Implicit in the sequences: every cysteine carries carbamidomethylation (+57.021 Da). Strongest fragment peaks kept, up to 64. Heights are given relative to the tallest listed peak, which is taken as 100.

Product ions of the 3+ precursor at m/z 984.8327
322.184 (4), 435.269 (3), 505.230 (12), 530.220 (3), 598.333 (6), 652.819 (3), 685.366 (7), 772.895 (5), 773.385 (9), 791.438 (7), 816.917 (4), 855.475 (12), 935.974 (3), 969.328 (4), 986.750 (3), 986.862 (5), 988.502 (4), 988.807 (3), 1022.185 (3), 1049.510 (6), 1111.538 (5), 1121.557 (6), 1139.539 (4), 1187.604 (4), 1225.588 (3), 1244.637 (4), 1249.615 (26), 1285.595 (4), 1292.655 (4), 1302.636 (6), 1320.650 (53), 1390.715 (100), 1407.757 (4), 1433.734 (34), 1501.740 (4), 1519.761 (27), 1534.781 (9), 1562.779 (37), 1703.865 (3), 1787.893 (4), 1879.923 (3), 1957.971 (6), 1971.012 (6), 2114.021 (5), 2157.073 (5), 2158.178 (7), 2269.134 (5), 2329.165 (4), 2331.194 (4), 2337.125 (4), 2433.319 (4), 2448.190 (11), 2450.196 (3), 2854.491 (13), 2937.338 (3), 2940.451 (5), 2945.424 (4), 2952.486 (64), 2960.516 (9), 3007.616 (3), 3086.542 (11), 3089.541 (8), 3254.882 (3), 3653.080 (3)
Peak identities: 1390.715 (y11) | 2952.486 (precursor) | 1320.650 (b12) | 1562.779 (b14) | 1433.734 (b13) | 1519.761 (y12) | 1249.615 (b11) | 855.475 (y7) | 1534.781 (a14) | 773.385 (b14-17^2+) | 685.366 (y5) | 791.438 (b7) | 1121.557 (b10) | 1302.636 (b12-18) | 1049.510 (b18^2+) | 598.333 (y4) | 772.895 (b14-18^2+) | 1292.655 (a12) | 2337.125 (b21-18) | 322.184 (y2) | 1787.893 (b16) | 1501.740 (y12-18) | 2329.165 (y20-17) | 816.917 (y13^2+) | 435.269 (y3) | 1703.865 (y14)
Match: NIEHLLASENQAIEPQYFGLSYLFR
Probability correct: 0.99
Formula: C136H202N34O40
Calculated mass: 2951.4818 Da
Bonds covered: 12 of 24
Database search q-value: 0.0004
Protein match: Leucine-rich PPR motif-containing protein, mitochondrial (Lrpprc, Q6PB66)
Residues: 1197-1221
Protein's organism: Mus musculus
Measured neutral mass: 2951.476 Da

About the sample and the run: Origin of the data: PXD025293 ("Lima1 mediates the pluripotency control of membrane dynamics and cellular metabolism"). The origin of the sample is Mus musculus. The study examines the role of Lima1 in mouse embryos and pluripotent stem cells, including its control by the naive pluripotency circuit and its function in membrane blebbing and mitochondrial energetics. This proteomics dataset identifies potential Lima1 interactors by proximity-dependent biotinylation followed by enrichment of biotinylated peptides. The protein sample was treated with trypsin for digestion. These spectra were measured on timsTOF Pro. The peak lists were processed by MaxQuant, which moves fragments of known charge to their 1+ m/z.